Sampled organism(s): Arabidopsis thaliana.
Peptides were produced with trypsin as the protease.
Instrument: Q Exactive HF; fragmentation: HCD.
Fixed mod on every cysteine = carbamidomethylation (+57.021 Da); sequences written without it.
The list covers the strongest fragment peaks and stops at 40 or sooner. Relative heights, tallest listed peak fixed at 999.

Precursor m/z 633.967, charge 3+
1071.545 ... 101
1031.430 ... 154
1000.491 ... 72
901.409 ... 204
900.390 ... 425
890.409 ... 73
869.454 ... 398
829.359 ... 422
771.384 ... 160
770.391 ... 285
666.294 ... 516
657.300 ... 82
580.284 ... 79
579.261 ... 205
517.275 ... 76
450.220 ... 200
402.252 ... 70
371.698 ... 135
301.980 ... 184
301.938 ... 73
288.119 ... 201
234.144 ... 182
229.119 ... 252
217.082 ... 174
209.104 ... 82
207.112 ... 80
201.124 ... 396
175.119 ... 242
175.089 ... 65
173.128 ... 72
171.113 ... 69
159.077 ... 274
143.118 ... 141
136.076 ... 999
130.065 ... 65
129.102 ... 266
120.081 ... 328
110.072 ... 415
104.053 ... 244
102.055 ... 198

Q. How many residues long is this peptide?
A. 17 residues long.

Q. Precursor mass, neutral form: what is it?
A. Take the m/z, subtract 1.00728, multiply what remains by 3, and you get 1898.879 Da.

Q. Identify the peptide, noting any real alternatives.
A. {"VEAYHGLVMAYSESESK": "99%"}

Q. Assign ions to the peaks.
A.
| m/z | ion |
|---|---|
| 102.055 | imm E |
| 104.053 | imm M |
| 110.072 | imm H |
| 129.102 | y1-H2O |
| 136.076 | imm Y |
| 143.118 | int. GL-CO |
| 171.113 | int. GL |
| 201.124 | a2 |
| 217.082 | int. SE |
| 229.119 | b2 |
| 234.144 | y2 |
| 450.220 | y4 |
| 579.261 | y5 |
| 657.300 | b6 |
| 666.294 | y6 |
| 770.391 | b7 |
| 829.359 | y7 |
| 869.454 | b8 |
| 900.390 | y8 |
| 1000.491 | b9 |
| 1031.430 | y9 |